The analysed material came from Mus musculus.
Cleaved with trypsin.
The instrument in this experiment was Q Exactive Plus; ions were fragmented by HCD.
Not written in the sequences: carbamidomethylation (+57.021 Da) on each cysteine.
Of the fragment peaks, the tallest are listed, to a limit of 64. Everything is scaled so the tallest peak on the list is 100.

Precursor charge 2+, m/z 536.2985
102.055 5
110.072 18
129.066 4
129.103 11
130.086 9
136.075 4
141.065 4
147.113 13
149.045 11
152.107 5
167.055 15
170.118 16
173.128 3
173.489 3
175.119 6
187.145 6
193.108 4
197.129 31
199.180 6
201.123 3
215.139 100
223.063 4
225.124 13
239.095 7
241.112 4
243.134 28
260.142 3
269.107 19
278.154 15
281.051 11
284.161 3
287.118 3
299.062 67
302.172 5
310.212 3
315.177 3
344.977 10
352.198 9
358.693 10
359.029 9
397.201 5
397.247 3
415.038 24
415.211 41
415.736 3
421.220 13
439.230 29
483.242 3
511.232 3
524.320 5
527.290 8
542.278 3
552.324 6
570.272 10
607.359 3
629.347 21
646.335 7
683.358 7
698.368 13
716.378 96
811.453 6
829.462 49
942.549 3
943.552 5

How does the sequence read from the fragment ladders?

Neutral precursor mass: 1070.582 Da, from m/z 536.2985 at charge 2+.

y series, reading in from the C-terminus, initial value water plus a proton (19.018):
y1 147.113: +128.095 = K
y2 278.154: +131.041 = M
y3 415.211: +137.057 = H
y(n) 629.347: +214.136 = perhaps L/I + T (order unknown)
y(n) 716.378: +87.031 = S
y(n) 829.462: +113.084 = L/I
y(n) 942.549: +113.087 = L/I
Remaining mass between the last y ion and MH+: 129.04 = E

Putting the steps together: ELLS[gap 214.136]HMK. This is not a full sequence. Leu and Ile weigh the same, so both are written L.

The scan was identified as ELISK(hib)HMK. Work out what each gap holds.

The gap of 214.136 is K(hib), calculated 214.132.
The whole peptide comes to 1070.579 Da, against 1070.582 measured.

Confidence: probable
Annotation: 102.055 a1+, 110.072 H immonium, 129.103 y1-H2O+, 130.086 y1-NH3+, 147.113 y1+, 173.128 int. IS-CO, 201.123 int. IS, 215.139 a2+, 225.124 b2-H2O+, 241.112 int. HM-CO, 243.134 b2+, 260.142 y2-H2O+, 269.107 int. HM, 278.154 y2+, 284.161 int. SK(hib)-H2O, 302.172 int. SK(hib), 315.177 y4++, 352.198 int. K(hib)H, 358.693 y5++, 397.201 y3-H2O+, 415.211 y3+, 421.220 int. SK(hib)H-H2O, 439.230 int. SK(hib)H, 483.242 int. K(hib)HM, 527.290 precursor-H2O++, 570.272 int. SK(hib)HM, 629.347 y4+, 698.368 y5-H2O+, 716.378 y5+, 811.453 y6-H2O+, 829.462 y6+, 942.549 y7+